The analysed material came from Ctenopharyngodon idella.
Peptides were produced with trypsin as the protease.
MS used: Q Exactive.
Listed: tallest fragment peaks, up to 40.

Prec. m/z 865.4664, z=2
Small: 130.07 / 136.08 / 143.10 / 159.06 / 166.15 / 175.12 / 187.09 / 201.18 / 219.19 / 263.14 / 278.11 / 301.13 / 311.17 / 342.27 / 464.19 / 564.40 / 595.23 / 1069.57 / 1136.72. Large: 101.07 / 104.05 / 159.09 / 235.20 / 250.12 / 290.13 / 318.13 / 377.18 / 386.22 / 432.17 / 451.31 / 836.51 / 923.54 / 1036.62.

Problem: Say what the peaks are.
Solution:
101.07  imm(Q)
104.05  imm(M)
136.08  imm(Y)
159.09  imm(W)
250.12  int. NY-28
263.14  int. YV
278.11  int. NY
290.13  a2
301.13  int. WN
318.13  b2
377.18  int. NYV
432.17  b3
451.31  y1
464.19  int. WNY
564.40  y2
595.23  b4
836.51  y5
923.54  y6
1036.62  y7

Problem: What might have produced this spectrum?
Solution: MWNYVLSGSQIK(itraq8)
Confidence: very high, 99%

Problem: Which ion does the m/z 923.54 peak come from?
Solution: Assignment for m/z 923.54: y6, i.e. the last 6 residues (SGSQIK), charge 1+.

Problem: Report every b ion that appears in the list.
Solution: b2, b3 and b4.